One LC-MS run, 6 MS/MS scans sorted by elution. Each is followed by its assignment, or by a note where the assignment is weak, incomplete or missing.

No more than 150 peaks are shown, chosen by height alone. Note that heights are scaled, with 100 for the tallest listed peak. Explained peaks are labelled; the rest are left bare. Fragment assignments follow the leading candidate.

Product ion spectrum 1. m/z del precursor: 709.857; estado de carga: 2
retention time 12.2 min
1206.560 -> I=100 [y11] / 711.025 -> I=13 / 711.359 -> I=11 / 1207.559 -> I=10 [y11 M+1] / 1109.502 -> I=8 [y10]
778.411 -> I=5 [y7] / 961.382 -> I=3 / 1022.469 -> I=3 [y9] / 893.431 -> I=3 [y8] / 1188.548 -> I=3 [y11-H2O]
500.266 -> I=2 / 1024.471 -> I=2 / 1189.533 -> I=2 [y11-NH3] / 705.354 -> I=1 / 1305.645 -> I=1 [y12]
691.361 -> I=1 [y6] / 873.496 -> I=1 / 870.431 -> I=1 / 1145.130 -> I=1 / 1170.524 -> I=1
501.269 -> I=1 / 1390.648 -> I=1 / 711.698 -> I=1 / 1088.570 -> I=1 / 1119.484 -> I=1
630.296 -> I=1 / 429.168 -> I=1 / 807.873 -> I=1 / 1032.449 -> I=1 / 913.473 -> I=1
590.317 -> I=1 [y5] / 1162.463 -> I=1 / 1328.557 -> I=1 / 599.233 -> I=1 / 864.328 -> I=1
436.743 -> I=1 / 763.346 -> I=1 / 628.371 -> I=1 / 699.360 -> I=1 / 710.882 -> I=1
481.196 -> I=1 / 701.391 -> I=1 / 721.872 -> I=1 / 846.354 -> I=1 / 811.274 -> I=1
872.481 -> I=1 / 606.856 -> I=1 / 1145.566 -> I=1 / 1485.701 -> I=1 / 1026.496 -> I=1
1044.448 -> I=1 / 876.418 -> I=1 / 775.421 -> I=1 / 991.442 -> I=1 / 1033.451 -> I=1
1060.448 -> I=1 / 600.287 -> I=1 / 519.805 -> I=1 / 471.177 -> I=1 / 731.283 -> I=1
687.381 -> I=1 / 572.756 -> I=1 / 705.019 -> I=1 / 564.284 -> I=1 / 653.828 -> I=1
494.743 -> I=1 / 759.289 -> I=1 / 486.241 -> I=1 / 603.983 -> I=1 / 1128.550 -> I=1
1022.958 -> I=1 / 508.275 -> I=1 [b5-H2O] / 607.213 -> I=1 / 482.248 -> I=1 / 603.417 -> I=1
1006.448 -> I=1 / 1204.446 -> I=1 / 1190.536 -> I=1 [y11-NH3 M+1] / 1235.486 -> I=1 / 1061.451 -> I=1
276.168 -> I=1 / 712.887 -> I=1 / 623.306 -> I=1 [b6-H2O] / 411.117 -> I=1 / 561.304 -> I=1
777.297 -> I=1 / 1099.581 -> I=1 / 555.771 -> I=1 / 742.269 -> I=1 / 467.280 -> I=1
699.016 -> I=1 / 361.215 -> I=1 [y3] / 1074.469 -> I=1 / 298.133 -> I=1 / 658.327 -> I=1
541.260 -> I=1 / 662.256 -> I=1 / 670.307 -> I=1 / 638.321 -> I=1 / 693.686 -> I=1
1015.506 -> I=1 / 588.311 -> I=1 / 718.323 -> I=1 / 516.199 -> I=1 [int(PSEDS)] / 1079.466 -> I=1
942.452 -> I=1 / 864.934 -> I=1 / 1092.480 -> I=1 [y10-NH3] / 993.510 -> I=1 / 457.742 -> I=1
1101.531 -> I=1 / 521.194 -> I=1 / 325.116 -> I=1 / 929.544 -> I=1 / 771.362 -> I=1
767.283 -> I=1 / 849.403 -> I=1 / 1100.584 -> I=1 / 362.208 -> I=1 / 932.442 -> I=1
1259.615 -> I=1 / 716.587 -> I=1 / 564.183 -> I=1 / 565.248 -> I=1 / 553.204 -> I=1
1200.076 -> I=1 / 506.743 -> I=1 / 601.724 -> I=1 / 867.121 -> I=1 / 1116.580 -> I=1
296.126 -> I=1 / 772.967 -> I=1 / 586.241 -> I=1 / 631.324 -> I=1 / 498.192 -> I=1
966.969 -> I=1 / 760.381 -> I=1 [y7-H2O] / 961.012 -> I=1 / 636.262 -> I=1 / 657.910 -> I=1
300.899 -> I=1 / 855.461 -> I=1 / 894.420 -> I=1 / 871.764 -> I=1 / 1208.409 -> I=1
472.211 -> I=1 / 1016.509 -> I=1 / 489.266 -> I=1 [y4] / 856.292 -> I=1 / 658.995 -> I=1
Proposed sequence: LVPSEDSTTQDVK [0.90]
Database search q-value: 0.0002

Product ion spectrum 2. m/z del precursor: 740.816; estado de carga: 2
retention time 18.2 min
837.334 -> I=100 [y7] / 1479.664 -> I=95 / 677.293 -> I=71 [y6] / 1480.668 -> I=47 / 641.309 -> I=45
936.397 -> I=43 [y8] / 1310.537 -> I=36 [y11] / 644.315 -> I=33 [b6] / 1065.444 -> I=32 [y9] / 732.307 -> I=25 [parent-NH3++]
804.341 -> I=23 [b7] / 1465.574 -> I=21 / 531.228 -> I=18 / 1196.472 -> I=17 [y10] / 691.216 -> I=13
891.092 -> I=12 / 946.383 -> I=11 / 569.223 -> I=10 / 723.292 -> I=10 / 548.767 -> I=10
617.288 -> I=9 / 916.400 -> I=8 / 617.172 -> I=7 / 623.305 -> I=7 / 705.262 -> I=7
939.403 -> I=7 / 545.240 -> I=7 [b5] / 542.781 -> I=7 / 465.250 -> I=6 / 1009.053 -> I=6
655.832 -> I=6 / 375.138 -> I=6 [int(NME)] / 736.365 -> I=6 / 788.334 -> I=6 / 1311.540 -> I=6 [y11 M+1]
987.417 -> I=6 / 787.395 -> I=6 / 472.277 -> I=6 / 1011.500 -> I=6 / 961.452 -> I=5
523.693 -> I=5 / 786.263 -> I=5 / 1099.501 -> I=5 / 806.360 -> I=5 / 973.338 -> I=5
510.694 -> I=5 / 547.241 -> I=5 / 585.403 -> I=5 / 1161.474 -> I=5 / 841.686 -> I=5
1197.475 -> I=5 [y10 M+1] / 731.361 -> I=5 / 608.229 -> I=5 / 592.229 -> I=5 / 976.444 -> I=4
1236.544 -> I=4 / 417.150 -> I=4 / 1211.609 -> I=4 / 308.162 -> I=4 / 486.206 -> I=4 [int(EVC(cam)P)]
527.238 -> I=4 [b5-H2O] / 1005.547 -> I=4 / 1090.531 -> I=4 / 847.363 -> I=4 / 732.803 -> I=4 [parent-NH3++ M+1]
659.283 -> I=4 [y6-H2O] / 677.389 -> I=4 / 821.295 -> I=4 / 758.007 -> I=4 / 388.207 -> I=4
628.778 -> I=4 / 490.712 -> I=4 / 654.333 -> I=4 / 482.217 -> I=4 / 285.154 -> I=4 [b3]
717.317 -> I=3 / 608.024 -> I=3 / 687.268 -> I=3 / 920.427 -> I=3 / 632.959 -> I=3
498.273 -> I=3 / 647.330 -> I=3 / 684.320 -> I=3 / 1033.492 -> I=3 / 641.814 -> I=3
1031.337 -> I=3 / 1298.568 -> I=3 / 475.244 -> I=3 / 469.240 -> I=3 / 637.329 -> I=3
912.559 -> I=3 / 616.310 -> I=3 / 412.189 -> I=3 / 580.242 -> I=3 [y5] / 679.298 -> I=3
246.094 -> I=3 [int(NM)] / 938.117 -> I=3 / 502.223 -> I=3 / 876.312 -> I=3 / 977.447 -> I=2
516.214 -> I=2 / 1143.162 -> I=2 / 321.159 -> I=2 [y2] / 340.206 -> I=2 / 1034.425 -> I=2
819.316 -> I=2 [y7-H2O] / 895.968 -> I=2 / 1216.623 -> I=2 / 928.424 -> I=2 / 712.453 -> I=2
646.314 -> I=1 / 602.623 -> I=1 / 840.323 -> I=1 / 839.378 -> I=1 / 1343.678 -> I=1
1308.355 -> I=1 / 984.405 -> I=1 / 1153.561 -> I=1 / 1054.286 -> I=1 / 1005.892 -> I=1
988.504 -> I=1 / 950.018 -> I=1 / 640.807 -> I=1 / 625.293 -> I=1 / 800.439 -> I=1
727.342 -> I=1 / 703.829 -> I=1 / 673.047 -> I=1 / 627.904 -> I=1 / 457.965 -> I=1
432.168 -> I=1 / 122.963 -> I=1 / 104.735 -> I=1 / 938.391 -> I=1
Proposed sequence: GLNMEVC(cam)PSGDC(pam)K [0.75]

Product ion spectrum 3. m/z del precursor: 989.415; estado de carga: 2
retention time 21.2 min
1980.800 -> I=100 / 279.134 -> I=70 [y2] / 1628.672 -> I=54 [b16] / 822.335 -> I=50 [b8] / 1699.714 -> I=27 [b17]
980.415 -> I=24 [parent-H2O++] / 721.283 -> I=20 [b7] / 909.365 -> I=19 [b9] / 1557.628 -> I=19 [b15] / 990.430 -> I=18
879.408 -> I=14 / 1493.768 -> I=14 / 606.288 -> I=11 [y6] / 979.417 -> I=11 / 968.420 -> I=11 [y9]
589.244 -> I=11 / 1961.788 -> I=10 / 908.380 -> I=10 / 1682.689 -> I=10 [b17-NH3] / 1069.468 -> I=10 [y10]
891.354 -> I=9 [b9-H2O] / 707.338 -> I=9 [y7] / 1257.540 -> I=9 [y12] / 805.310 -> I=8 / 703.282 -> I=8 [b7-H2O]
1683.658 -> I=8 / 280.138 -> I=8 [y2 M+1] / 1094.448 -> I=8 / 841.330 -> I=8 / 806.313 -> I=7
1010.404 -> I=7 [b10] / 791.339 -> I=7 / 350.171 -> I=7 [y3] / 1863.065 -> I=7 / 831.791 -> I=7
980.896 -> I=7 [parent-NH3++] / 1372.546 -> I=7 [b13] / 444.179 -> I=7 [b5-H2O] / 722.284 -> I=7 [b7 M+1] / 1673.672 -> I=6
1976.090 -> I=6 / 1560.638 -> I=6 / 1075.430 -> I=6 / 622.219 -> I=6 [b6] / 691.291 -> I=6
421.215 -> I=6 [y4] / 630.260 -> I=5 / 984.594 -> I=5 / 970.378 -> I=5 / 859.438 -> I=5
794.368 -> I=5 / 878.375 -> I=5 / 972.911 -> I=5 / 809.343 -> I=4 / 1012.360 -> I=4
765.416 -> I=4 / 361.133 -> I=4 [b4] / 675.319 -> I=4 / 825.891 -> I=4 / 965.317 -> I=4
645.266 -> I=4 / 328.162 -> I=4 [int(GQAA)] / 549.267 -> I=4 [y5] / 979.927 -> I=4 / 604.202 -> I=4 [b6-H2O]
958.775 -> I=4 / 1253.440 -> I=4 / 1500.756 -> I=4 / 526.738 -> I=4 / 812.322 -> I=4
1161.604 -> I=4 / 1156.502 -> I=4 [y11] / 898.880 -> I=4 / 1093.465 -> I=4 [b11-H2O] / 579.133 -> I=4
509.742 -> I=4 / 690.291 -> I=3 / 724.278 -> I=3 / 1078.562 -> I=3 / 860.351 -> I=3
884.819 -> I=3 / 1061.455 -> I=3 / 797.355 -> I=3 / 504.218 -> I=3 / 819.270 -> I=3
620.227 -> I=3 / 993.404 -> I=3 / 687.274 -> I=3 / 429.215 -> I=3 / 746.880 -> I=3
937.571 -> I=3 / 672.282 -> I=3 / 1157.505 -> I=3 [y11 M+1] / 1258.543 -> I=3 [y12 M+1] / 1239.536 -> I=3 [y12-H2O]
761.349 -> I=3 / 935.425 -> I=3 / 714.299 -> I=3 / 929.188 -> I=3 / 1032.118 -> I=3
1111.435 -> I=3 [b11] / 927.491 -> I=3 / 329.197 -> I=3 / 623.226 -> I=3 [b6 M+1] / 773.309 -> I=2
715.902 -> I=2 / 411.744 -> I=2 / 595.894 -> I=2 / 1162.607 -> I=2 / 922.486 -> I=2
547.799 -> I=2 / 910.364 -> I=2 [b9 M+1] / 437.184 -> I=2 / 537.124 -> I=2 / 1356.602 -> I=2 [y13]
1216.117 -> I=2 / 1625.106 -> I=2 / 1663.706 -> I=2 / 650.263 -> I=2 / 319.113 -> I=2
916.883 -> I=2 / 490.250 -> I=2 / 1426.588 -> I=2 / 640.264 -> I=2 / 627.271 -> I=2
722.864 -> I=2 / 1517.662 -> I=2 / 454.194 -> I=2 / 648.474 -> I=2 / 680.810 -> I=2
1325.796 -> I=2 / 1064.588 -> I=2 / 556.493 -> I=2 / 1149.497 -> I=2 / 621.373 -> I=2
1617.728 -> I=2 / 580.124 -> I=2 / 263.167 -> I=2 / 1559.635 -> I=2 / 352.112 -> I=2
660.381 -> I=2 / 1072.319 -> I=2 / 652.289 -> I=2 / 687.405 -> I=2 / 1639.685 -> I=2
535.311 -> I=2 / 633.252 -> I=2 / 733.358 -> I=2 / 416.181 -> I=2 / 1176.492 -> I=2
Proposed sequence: SDASTC(cam)VTSTTC(cam)TGQAAPY [0.99]
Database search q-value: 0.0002

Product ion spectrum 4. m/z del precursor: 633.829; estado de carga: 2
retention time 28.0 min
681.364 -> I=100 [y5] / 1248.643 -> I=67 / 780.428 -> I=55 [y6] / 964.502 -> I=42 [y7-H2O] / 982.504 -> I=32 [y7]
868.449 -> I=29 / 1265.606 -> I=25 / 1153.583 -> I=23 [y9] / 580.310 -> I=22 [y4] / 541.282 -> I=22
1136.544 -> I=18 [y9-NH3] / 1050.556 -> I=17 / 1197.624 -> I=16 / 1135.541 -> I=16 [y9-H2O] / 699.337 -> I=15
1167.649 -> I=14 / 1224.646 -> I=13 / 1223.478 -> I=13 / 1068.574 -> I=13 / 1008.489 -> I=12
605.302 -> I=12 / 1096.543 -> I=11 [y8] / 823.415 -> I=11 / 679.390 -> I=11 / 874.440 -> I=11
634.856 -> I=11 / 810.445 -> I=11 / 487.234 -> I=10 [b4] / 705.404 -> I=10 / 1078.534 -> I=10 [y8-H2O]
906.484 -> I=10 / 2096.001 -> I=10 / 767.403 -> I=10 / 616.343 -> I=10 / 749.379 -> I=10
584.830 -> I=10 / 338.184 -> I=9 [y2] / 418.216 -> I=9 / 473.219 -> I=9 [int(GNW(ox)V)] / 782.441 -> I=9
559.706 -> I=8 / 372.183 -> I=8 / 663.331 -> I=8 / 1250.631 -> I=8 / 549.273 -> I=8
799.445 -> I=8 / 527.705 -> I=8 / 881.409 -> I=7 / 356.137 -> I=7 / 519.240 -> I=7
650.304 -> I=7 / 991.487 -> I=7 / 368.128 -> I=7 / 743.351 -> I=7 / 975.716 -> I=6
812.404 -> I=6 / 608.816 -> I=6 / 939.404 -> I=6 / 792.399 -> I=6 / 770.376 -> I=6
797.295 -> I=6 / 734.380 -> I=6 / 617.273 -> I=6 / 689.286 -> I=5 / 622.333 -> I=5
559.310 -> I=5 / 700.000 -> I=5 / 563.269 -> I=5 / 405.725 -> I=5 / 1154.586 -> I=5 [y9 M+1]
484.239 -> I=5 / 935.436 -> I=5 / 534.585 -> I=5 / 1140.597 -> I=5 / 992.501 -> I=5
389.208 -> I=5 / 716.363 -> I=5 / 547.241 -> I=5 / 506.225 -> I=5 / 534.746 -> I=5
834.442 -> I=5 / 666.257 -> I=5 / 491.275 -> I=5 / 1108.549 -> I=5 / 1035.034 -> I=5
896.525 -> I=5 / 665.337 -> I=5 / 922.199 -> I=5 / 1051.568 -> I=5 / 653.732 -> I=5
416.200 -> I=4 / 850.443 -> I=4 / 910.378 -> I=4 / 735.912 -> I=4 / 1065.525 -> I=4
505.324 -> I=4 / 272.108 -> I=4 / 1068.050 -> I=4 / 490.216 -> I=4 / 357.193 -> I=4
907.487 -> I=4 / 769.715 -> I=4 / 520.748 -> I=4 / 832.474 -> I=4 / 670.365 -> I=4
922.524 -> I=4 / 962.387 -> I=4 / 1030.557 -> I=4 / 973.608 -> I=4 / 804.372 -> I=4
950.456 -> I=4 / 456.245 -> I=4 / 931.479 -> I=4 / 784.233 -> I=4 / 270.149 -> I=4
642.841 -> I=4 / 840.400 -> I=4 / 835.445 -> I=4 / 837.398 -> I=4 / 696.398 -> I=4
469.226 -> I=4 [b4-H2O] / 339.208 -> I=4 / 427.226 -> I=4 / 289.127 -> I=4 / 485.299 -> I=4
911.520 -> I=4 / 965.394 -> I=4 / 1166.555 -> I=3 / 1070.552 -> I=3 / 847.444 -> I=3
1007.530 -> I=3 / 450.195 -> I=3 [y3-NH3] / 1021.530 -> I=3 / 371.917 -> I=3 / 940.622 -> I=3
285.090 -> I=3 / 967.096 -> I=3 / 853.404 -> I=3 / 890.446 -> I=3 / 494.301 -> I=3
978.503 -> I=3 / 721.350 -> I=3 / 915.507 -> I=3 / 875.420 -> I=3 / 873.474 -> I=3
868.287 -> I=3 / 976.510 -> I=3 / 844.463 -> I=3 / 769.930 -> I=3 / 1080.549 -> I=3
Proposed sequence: IGNW(ox)VTLEYR [0.90]
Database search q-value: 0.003

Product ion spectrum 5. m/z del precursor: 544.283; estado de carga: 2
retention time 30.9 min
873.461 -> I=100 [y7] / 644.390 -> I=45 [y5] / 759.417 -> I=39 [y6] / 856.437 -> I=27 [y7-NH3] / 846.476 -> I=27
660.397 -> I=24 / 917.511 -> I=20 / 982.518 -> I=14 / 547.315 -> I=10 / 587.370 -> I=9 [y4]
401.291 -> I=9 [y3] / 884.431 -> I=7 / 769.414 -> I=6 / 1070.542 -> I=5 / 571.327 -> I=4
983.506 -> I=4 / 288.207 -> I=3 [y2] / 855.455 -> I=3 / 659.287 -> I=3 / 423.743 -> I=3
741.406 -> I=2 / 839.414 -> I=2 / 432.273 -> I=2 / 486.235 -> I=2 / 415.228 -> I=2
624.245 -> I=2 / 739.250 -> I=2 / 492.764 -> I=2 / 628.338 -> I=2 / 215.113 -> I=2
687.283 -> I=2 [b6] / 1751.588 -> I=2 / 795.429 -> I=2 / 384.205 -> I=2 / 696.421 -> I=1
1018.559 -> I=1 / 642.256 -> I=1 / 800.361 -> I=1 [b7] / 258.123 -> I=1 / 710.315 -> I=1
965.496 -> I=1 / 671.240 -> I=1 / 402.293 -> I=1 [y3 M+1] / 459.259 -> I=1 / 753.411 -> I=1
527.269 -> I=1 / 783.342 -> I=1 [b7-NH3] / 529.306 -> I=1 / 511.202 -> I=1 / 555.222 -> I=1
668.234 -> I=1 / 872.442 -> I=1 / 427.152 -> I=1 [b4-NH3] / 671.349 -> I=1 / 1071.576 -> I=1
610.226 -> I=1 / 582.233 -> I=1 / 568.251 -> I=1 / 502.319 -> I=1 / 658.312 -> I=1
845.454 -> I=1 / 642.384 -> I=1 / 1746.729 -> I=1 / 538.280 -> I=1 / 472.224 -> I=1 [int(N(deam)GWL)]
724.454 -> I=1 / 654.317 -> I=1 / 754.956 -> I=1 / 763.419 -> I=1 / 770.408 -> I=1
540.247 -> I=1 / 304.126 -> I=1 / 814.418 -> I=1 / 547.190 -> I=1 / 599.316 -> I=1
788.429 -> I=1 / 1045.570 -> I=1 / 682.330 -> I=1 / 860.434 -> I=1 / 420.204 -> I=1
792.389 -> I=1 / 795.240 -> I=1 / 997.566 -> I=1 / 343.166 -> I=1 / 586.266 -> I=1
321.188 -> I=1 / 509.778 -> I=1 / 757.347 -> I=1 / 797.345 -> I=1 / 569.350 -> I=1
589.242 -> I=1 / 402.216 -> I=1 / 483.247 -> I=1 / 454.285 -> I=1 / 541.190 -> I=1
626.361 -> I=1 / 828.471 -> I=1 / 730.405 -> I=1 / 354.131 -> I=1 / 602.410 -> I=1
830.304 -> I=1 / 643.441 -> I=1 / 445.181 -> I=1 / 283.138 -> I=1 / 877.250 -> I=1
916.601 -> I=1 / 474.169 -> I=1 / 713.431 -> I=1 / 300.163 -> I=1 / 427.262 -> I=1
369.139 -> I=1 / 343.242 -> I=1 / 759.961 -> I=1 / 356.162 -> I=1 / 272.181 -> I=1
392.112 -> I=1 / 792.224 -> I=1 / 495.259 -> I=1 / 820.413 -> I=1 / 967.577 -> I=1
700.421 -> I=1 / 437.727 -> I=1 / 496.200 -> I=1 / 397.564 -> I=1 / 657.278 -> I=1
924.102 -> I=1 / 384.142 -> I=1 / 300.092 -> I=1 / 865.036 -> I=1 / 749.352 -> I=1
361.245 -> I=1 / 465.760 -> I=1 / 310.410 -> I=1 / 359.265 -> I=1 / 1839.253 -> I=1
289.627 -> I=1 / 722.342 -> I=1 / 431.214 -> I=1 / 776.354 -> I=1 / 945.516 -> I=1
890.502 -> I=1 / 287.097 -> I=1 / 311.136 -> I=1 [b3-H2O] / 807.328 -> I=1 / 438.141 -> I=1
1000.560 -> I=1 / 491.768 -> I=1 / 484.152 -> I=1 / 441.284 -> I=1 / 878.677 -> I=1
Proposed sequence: DVNN(deam)GWLIR [0.99]
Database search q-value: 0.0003; Organism: Phytophthora nicotianae

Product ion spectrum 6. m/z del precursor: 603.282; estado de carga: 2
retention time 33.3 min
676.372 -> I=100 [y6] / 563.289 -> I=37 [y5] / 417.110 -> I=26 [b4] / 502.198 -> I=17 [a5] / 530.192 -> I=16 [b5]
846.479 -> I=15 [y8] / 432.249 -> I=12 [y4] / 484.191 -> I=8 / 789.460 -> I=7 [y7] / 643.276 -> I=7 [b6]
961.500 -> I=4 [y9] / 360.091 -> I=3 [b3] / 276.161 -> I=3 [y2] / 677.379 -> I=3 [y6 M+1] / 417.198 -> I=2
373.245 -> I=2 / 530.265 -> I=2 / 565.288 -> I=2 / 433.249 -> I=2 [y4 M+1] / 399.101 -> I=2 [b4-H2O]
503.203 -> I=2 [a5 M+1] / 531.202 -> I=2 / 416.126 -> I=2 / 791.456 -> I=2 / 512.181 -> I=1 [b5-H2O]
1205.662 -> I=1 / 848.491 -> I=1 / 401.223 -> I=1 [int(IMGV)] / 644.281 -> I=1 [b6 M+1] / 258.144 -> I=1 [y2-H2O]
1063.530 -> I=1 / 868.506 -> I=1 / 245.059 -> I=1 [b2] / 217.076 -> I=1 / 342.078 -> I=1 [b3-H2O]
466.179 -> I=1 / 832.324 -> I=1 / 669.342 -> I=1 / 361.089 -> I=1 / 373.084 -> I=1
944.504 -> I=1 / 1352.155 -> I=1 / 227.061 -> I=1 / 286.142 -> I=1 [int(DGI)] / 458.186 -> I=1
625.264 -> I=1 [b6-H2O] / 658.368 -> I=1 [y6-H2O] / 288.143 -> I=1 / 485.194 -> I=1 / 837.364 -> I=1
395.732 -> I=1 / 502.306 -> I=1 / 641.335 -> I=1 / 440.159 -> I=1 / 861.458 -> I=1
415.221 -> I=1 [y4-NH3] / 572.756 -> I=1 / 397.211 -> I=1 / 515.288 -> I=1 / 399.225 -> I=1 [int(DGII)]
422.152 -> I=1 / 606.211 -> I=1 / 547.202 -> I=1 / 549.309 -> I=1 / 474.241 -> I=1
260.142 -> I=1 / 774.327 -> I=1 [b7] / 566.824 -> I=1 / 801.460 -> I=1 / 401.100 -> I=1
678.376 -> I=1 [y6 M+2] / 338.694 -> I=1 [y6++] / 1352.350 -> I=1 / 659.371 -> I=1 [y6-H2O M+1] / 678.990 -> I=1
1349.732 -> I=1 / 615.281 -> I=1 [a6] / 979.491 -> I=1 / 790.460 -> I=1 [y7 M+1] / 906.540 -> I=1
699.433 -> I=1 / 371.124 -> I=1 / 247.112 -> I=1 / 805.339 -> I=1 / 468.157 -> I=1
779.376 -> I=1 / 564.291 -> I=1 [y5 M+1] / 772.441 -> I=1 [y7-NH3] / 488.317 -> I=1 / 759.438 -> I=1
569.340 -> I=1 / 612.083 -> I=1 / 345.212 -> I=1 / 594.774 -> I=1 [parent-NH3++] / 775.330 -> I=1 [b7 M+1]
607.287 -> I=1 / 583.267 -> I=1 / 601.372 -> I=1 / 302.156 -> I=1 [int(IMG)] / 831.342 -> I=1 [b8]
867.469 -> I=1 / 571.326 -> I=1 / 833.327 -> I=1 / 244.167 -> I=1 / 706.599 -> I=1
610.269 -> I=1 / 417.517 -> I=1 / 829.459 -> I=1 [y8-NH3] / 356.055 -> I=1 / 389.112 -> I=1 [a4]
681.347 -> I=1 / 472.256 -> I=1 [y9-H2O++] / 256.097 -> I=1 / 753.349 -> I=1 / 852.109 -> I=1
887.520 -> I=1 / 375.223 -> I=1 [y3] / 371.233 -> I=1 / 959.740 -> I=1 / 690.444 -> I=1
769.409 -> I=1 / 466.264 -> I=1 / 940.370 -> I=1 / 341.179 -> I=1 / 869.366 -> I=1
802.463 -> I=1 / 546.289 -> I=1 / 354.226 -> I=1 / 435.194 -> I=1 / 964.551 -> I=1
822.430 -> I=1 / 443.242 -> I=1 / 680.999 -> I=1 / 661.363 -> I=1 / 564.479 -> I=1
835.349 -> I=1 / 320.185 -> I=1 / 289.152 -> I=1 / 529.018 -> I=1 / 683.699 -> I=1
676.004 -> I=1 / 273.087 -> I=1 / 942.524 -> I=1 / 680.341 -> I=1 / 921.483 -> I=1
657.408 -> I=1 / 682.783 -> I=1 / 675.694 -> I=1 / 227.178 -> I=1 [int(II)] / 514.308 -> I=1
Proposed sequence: C(pyrocam)TDGIIMGVEK [0.75]

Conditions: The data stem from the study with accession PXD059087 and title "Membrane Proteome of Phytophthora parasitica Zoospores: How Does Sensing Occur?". Taxonomy: Phytophthora nicotianae. Sample conditions: material: zoospore flagella membrane fraction; time: zoospore stage; medium: V8 liquid medium, then 2% water agar for 7 days, zoospores released in water; extract: membrane-enriched (Mem-PER), SDS-PAGE gel band in-gel tryptic digest. Proteins were digested with trypsin. Measurements were performed with timsTOF Pro as the instrument.